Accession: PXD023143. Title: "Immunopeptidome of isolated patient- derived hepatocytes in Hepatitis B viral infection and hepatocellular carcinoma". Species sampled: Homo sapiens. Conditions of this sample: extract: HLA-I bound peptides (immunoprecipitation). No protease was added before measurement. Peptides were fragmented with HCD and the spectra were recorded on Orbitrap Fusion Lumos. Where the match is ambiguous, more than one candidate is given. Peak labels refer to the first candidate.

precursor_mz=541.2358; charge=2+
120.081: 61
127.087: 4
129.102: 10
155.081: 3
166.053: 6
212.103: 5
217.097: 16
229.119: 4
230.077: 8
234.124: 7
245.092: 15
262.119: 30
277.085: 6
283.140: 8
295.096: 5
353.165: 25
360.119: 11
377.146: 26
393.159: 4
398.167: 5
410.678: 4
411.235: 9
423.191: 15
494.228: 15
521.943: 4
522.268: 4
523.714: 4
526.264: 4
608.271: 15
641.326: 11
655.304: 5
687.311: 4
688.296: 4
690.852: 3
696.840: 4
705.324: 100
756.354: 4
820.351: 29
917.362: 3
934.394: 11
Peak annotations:
y1	166.053
y2	295.096
y3	423.191
y4	494.228
y5	608.271
y6	705.324
y6++	353.165
y7	820.351
y7++	410.678
y8	934.394
b2	262.119
b3	377.146
y2-H2O	277.085
y6-CH4SO	641.326
y6-H2O	687.311
y6-NH3	688.296
y7-CH4SO	756.354
y8-NH3	917.362
b2-NH3	245.092
b3-NH3	360.119
a2	234.124
internal-PN	212.103
internal-ND	230.077
internal-PNA	283.140
internal-DPNA	398.167
internal-PNAK	411.235
immonium F	120.081
Proposed peptide: FNDPNAKEM(ox)
Estimated confidence: near certain
Formula: C45H68N12O17S
Monoisotopic mass: 1080.4546 Da
Explained intensity: 86%
Cleavages seen: 8 of 8
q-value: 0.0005
From protein: Zinc finger RNA-binding protein (ZFR, Q96KR1)
Residues: 591-599
Protein's organism: Homo sapiens
Observed mass: 1080.457 Da